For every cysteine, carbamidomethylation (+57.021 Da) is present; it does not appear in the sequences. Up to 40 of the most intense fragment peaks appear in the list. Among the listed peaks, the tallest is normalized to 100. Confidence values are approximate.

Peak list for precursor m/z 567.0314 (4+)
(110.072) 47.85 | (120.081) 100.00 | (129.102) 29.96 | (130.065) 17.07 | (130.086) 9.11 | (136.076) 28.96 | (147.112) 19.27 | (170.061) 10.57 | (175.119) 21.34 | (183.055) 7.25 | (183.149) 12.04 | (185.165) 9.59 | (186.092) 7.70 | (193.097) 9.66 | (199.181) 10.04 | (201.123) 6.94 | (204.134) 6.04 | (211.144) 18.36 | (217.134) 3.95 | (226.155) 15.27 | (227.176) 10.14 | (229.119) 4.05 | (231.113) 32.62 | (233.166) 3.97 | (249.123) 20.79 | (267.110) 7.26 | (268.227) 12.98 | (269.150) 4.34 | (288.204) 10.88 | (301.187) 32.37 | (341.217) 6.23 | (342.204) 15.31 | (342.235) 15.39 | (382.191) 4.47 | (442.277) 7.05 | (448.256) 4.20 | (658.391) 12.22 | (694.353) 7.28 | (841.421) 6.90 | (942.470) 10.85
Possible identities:
- EFPFHEFFDDAPKPLFPGK (90%)
Modifications: none; Formula: C112H149N23O28; Matched intensity: 55%; Bond coverage: 6 of 18; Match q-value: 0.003
Fragment assignments:
y1: 147.112
y2: 204.134
y3: 301.187
y4: 448.256
y6: 658.391
y8^2: 442.277
y1-18: 129.102
y1-17: 130.086
a2: 249.123
internal PL-28: 183.149
internal PL: 211.144
internal PK: 226.155
internal HE: 267.110
immonium H: 110.072
immonium F: 120.081

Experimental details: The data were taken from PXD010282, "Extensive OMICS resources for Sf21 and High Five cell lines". The study's record names Spodoptera frugiperda and Trichoplusia ni. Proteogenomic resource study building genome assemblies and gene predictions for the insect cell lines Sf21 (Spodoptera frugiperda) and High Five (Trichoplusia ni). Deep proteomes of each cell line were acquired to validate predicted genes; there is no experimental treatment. Enzyme: trypsin. The peak lists were processed by MaxQuant, which moves fragments of known charge to their 1+ m/z.